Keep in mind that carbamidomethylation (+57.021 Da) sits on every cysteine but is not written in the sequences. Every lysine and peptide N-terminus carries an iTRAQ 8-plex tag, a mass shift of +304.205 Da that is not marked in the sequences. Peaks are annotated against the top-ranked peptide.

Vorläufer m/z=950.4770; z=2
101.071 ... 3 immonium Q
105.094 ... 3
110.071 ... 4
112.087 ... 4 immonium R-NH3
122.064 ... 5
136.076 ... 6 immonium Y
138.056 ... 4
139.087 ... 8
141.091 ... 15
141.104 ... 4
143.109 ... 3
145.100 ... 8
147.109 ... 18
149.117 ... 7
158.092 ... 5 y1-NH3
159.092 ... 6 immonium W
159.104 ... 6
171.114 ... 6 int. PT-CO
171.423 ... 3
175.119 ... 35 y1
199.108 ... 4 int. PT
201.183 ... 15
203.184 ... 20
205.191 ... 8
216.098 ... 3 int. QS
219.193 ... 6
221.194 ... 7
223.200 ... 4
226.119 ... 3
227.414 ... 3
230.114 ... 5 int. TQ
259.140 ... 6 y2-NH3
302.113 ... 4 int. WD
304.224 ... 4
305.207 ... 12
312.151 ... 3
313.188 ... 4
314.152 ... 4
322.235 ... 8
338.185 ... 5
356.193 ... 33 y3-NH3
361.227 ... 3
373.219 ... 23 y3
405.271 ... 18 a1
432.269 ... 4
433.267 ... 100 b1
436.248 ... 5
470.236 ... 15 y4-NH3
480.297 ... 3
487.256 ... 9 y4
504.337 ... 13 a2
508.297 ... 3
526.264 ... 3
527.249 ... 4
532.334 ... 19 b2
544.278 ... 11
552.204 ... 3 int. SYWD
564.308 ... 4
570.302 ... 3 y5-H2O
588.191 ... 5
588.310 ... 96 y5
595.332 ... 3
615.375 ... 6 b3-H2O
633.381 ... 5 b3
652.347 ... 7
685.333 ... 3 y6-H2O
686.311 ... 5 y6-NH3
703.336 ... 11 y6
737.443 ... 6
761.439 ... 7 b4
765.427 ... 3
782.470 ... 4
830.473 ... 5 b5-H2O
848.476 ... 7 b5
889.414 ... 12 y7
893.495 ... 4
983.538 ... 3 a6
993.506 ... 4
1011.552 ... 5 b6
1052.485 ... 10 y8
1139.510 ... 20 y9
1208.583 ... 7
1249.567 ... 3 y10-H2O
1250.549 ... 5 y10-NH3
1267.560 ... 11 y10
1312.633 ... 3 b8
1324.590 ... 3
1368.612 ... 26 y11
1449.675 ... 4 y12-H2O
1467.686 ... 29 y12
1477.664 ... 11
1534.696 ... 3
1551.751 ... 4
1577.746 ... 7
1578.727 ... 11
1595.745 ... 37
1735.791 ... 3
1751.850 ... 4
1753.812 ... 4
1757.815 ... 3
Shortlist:
  QVTQSYWDTNPTR | 0.99
Calculated mass: 1898.9429 Da
Precursor error: -1.8 ppm
Protein match: Thrombospondin-1 (THBS1, A0A452F1G2)
Precursor neutral mass: 1898.939 Da
Residues the ladder does not order: P11-T12

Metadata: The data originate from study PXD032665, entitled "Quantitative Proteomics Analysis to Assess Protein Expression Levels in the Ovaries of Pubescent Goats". The specimen is from Capra hircus. The sample: strain: Anhui white goat; material: ovary; itraq mix: prepubertal and pubertal ovaries. The proteins had been digested by trypsin. Tandem mass spectra were obtained on Q Exactive HF.